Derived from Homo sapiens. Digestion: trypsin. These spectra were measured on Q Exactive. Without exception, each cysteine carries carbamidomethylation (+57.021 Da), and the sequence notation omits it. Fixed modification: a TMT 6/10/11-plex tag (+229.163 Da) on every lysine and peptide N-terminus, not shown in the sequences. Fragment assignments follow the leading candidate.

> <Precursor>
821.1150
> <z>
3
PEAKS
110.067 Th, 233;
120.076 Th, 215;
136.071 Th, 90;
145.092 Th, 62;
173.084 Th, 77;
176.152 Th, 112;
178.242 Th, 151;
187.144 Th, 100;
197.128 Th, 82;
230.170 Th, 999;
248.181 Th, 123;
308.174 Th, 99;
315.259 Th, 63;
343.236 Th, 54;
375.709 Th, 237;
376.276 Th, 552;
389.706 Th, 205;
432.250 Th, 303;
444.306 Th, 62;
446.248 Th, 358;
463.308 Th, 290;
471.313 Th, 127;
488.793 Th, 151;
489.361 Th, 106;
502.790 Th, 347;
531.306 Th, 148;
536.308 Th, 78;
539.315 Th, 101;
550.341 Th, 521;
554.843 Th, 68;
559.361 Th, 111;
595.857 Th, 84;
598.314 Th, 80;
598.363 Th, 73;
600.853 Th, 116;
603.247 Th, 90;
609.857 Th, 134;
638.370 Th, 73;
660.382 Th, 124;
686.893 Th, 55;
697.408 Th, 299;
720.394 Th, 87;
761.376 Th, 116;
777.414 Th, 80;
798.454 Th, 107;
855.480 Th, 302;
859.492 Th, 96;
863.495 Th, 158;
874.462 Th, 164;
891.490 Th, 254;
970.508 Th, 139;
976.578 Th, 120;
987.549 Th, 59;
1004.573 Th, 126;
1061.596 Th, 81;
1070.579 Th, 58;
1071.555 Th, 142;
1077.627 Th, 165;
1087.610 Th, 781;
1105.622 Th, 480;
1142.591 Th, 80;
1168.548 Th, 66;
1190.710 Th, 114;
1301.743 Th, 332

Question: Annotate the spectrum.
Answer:
- y1, 376.276
- y2, 463.308
- y3, 550.341
- y4, 697.408
- y5, 798.454
- y6, 855.480
- y7, 970.508
- y8, 1071.555
- y9, 1142.591
- b3++, 308.174
- b4++, 389.706
- b5, 891.490
- b5++, 446.248
- b6, 1004.573
- b6++, 502.790
- b7, 1105.622
- b8++, 609.857
- b9++, 660.382
- y13-NH3++, 777.414
- b3-NH3, 598.314
- b4-NH3, 761.376
- b5-NH3, 874.462
- b6-NH3, 987.549
- b7-H2O, 1087.610
- b8-H2O++, 600.853
- b9-H2O, 1301.743
- b10-H2O++, 686.893
- a5, 863.495
- a6, 976.578
- a7, 1077.627
- tag ion, 230.170

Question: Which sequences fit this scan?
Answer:
- RDNYLLTITATDGTFSSK [0.99]

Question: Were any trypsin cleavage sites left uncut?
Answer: Cleavage did not occur after R1; the total is 1.

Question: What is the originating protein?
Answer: Protocadherin Fat 1 (FAT1, Q14517), residues 2989 to 3006.